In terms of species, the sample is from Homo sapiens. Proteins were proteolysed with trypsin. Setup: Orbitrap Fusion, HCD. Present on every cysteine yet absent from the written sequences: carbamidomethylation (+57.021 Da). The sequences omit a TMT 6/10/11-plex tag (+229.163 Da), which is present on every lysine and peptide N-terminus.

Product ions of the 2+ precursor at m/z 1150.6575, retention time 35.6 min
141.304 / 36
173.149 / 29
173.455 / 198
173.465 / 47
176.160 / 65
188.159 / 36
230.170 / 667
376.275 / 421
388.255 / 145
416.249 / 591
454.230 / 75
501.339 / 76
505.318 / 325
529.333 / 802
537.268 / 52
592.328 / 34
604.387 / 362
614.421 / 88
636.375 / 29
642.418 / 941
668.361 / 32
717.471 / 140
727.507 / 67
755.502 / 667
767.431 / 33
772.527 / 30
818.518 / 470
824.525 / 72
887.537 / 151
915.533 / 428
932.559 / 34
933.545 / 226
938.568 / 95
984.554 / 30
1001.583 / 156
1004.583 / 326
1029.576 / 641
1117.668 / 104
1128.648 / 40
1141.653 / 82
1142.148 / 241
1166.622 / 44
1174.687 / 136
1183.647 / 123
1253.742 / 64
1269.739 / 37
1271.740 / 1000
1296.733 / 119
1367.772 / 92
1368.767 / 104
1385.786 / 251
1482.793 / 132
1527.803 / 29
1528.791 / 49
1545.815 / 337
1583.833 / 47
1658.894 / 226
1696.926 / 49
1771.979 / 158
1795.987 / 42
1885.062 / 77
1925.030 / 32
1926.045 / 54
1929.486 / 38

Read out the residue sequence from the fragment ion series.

Precursor m/z 1150.6575 at 2+ works out to 2299.300 Da neutral mass.

y ions in order from the C-terminus, measured from water plus a proton (19.018):
y1 376.275: +357.257 = K(+229.16)
y2 505.318: +129.043 = E
y3 604.387: +99.069 = V
y4 717.471: +113.084 = L/I
y5 818.518: +101.047 = T
y6 933.545: +115.027 = D
y7 1004.583: +71.038 = A
y8 1117.668: +113.085 = L/I
y9 1174.687: +57.019 = G
y10 1271.740: +97.053 = P
y11 1385.786: +114.046 = N
y12 1545.815: +160.029 = C(+57.02)
y13 1658.894: +113.079 = L/I
y14 1771.979: +113.085 = L/I
y15 1885.062: +113.083 = L/I
Step from the last y ion to MH+: 415.25 = W with the terminal +229.16

The b ladder begins at 1.007 (a proton) and is read from the N-terminus:
b1 416.249: +415.242 = W with the terminal +229.16
b2 529.333: +113.084 = L/I
b3 642.418: +113.085 = L/I
b4 755.502: +113.084 = L/I
b5 915.533: +160.031 = C(+57.02)
b6 1029.576: +114.043 = N
b8 1183.647: +154.071 = tentatively G + P, order unknown
b9 1296.733: +113.086 = L/I
b10 1367.772: +71.039 = A
b11 1482.793: +115.021 = D
b12 1583.833: +101.040 = T
b13 1696.926: +113.093 = L/I
b14 1795.987: +99.061 = V
b15 1925.030: +129.043 = E
Last b -> MH+ - H2O (whole peptide): 357.27 = K(+229.16)

This spectrum was matched to WLLLCNPGLADTIVEK, which has a computed mass of 2299.302 Da. These steps cannot tell L from I.

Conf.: 99%
Assignments:
376.275,y1
505.318,y2
604.387,y3
717.471,y4
818.518,y5
933.545,y6
1004.583,y7
1117.668,y8
1174.687,y9
1271.740,y10
636.375,y10(2+)
1385.786,y11
1545.815,y12
1658.894,y13
1771.979,y14
1885.062,y15
416.249,b1
529.333,b2
642.418,b3
755.502,b4
915.533,b5
1029.576,b6
1183.647,b8
1296.733,b9
1367.772,b10
1482.793,b11
1583.833,b12
1696.926,b13
1795.987,b14
1925.030,b15
1368.767,y11-NH3
1527.803,y12-H2O
1528.791,y12-NH3
1166.622,b8-NH3
388.255,a1
501.339,a2
614.421,a3
727.507,a4
887.537,a5
1001.583,a6
1141.653,precursor-H2O(2+)
1142.148,precursor-NH3(2+)
454.230,internal PGLAD
230.170,intact tag
1926.045,b15+i